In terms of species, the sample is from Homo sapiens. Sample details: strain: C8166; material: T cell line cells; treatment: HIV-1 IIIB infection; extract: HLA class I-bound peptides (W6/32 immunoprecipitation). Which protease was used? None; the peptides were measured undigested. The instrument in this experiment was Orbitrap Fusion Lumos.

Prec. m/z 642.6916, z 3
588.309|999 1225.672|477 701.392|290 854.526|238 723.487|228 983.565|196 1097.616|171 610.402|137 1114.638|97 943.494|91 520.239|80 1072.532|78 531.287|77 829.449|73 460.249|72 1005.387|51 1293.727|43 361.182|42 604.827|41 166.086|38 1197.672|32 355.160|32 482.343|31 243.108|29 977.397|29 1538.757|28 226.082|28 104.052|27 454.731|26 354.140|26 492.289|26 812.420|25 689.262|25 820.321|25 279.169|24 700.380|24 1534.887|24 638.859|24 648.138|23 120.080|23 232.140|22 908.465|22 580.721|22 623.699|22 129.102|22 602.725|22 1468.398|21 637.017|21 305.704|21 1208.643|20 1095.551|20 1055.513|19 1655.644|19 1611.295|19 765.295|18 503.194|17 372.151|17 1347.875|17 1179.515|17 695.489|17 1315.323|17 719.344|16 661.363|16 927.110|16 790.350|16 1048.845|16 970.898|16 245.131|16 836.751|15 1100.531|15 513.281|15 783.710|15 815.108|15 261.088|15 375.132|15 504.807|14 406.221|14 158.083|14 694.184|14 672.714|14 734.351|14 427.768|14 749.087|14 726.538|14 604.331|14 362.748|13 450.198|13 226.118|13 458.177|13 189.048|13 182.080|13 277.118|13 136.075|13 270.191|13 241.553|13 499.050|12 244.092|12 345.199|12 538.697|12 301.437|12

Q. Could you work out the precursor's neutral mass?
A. The expression (m/z − 1.00728) × 3 evaluates to 1925.053 Da.

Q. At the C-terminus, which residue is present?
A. That is glycine (G).

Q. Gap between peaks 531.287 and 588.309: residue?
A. The two peaks differ by 57.022; this matches glycine (G), residue mass 57.021.

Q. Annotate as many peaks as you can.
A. 232.140 -> y2 +RG; 361.182 -> y3 +E; 460.249 -> y4 +V; 531.287 -> y5 +A; 588.309 -> y6 +G; 701.392 -> y7 +I; 829.449 -> y8 +Q; 943.494 -> y9 +N; 1072.532 -> y10 +E; 270.191 -> b2 +LR; 482.343 -> b4 +VL; 610.402 -> b5 +Q; 305.704 -> b5²⁺; 723.487 -> b6 +L; 854.526 -> b7 +M; 427.768 -> b7²⁺; 983.565 -> b8 +E; 492.289 -> b8²⁺; 1097.616 -> b9 +N; 1225.672 -> b10 +Q; 513.281 -> y5-H2O; 812.420 -> y8-NH3; 406.221 -> y8-H2O²⁺; 1055.513 -> y10-NH3; 1208.643 -> b10-NH3; 604.331 -> b10-H2O²⁺; 604.827 -> b10-NH3²⁺; 661.363 -> b11-NH3²⁺; 695.489 -> a6; 1197.672 -> a10; 637.017 -> parent-NH3³⁺; 226.082 -> internal-EN-H2O; 243.108 -> internal-NQ; 244.092 -> internal-EN; 245.131 -> internal-LM; 261.088 -> internal-ME; 354.140 -> internal-ENQ-H2O; 372.151 -> internal-ENQ; 375.132 -> internal-MEN; 503.194 -> internal-MENQ; 104.052 -> imm M

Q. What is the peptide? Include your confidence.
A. LRVLQLMENQIGAVERG (99%)

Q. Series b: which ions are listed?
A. b2, b4, b5, b6, b7, b8, b9 and b10.